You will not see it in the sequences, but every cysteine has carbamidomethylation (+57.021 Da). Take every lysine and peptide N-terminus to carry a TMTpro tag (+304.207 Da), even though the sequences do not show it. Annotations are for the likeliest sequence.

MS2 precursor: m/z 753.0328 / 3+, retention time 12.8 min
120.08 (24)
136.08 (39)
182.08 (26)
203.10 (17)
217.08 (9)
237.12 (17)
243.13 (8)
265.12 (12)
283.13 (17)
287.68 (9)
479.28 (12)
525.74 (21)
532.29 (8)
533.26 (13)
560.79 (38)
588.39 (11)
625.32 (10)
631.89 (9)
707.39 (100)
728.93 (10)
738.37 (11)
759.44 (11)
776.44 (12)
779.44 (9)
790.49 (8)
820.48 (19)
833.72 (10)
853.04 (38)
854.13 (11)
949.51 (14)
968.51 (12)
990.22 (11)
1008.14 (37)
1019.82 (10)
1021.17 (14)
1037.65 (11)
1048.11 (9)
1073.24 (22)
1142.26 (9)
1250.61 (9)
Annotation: 182.08 = y1 +Y; 283.13 = y2 +T; 479.28 = b2 +SS; 707.39 = b4 +ID; 949.51 = b6 +IE; 265.12 = y2-H2O; 1250.61 = b9-NH3; 120.08 = imm(F); 136.08 = imm(Y)
Top hit: SSIDIENGFISESQYTY
Chance of being right: 90%
Modified residues: only the fixed ones
Error: +0.3 ppm
Explained intensity: 36%
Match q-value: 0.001
Organism: Homo sapiens
Precursor neutral mass: 2256.077 Da
Cleavage: one end was not made by the enzyme

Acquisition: The sample comes from Homo sapiens. The sample: run type: fraction series; material: spinal cord tissue; extract: high-pH reversed-phase peptide fraction; fraction: 55. Digestion of the proteins employed trypsin. Data were collected with HCD fragmentation on Orbitrap Astral.